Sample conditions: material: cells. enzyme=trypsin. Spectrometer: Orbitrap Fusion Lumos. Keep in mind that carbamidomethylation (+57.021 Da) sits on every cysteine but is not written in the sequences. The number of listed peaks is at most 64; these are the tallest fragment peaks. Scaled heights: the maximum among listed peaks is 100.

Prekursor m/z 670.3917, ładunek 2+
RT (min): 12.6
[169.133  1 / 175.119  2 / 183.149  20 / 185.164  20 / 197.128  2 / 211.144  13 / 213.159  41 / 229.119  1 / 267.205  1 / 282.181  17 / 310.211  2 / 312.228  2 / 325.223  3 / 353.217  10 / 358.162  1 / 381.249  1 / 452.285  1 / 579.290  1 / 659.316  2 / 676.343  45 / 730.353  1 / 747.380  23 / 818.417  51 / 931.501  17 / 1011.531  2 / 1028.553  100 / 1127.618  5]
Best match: VLVPLAAPSMSVR (prob. 99%)
Modified residues: none | Mass error: -0.4 ppm | Explained intensity: 98% | Backbone bonds with an ion: 8 of 12 | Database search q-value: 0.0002 | Stretches of unproven order: V1-L2, S9-V12
Peak annotations: y10 (1028.553), y8 (818.417), y6 (676.343), b2 (213.159), y7 (747.380), int PL-CO (183.149), a2 (185.164), y9 (931.501), int PLA (282.181), int PL (211.144), int PLAA (353.217), y11 (1127.618), y6-NH3 (659.316), y1 (175.119), b3 (312.228), y10-NH3 (1011.531), int VP (197.128), int LVP (310.211), y5 (579.290), int VPLA (381.249), int VP-CO (169.133), y7-NH3 (730.353)